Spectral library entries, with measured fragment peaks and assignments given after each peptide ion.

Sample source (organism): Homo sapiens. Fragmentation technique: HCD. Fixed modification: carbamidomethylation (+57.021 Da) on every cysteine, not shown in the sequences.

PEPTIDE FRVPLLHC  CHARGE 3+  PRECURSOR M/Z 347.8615
110.072 382 H immonium
120.081 220 F immonium
122.336 15
128.625 13
130.779 13
133.043 33 C(cam) immonium
138.066 15
149.562 14
166.061 107
167.378 15
178.134 18
179.049 150 y1
183.149 20
196.584 17
202.127 63 b3++
223.156 88 LH-CO internal
234.124 161
236.656 149
245.129 28
246.158 19
251.150 546 LH internal
287.150 506 b2-NH3
298.098 77 y2-H2O
303.900 51
304.177 719 b2
312.533 15
316.108 521 y2
320.167 26 y5++
364.235 79 LLH internal
375.251 286 a3
381.224 75
394.155 24
403.246 999 b3
429.192 305 y3
447.754 20 y7++
510.041 16
512.262 15
542.277 109 y4
579.399 22
585.387 27 a5
613.382 17 b5
614.393 17
639.329 72 y5
698.464 15
832.164 15
Assignment confidence: 99%